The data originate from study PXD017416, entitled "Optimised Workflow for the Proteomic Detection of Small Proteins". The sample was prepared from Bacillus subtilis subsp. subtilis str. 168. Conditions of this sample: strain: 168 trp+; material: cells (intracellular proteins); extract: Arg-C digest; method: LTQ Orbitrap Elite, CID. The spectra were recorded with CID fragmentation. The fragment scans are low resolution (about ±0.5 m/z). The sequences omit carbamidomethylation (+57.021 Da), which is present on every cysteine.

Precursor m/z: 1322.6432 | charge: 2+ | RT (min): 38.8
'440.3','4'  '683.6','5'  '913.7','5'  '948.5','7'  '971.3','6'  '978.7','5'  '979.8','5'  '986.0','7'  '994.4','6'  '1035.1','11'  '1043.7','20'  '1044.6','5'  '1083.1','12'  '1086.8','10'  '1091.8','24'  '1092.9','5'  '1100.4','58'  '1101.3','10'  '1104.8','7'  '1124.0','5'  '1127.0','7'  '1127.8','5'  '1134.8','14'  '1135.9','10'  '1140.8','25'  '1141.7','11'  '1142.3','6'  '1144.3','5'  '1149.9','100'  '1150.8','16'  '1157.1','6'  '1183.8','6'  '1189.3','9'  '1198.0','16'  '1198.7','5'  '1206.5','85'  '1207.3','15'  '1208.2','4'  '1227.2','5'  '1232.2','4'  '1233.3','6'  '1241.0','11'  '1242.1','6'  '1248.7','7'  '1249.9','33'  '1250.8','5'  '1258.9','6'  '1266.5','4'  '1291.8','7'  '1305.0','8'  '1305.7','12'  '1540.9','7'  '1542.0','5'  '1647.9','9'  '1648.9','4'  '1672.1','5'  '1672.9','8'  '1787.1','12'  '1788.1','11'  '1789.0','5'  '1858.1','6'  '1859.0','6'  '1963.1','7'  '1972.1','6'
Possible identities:
* VLKSAIANAEHNYEMDANNLVISQ, probability 0.99
Elemental formula: C113H182N32O39S; Mass error: -9.2 ppm; Matched intensity: 60%; Bonds covered: 13 of 23; Taxon: Bacillus subtilis; Specificity: one end was not made by the enzyme; Stretches of unproven order: V1-A7, N8-E10, Y13-E14, L20-V21
Interpreted peaks:
'440.3','4' [unassigned]  '683.6','5' [b7]  '913.7','5' [unassigned]  '948.5','7' [unassigned]  '971.3','6' [unassigned]  '978.7','5' [unassigned]  '979.8','5' [b10-H2O]  '986.0','7' [unassigned]  '994.4','6' [unassigned]  '1035.1','11' [unassigned]  '1043.7','20' [b19²⁺]  '1044.6','5' [unassigned]  '1083.1','12' [unassigned]  '1086.8','10' [y10-H2O]  '1091.8','24' [unassigned]  '1092.9','5' [unassigned]  '1100.4','58' [b20²⁺ or y20-H2O²⁺]  '1101.3','10' [unassigned]  '1104.8','7' [y10]  '1124.0','5' [unassigned]  '1127.0','7' [unassigned]  '1127.8','5' [unassigned]  '1134.8','14' [b11]  '1135.9','10' [b11 iso1]  '1140.8','25' [b21-H2O²⁺]  '1141.7','11' [unassigned]  '1142.3','6' [unassigned]  '1144.3','5' [unassigned]  '1149.9','100' [b21²⁺]  '1150.8','16' [unassigned]  '1157.1','6' [unassigned]  '1183.8','6' [unassigned]  '1189.3','9' [unassigned]  '1198.0','16' [unassigned]  '1198.7','5' [unassigned]  '1206.5','85' [b22²⁺]  '1207.3','15' [unassigned]  '1208.2','4' [unassigned]  '1227.2','5' [unassigned]  '1232.2','4' [unassigned]  '1233.3','6' [unassigned]  '1241.0','11' [b23-H2O²⁺]  '1242.1','6' [unassigned]  '1248.7','7' [b12]  '1249.9','33' [b23²⁺]  '1250.8','5' [unassigned]  '1258.9','6' [unassigned]  '1266.5','4' [unassigned]  '1291.8','7' [unassigned]  '1305.0','8' [unassigned]  '1305.7','12' [unassigned]  '1540.9','7' [b14]  '1542.0','5' [b14 iso1]  '1647.9','9' [y14]  '1648.9','4' [y14 iso1]  '1672.1','5' [b15]  '1672.9','8' [unassigned]  '1787.1','12' [b16]  '1788.1','11' [b16 iso1]  '1789.0','5' [unassigned]  '1858.1','6' [b17]  '1859.0','6' [b17 iso1]  '1963.1','7' [unassigned]  '1972.1','6' [b18]